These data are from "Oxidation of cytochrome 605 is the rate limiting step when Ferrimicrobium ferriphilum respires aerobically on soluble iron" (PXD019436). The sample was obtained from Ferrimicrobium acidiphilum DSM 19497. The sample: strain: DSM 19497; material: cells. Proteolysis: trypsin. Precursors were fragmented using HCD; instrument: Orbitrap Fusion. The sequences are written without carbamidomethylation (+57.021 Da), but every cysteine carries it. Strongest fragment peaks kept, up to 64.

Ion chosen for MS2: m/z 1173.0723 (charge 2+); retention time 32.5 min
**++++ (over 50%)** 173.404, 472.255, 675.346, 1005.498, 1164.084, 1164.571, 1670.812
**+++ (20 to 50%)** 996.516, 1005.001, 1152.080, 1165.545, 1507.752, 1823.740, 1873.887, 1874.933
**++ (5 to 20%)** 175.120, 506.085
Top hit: LRSDLSGLYSSVYNDEQGVSR (about even)
Observed mass: 2344.130 Da
What each peak is: y1 = 175.120, b4 = 472.255, y6 = 675.346, precursor-H2O^2 = 1164.084, precursor-NH3^2 = 1164.571, b15 = 1670.812, y17 = 1873.887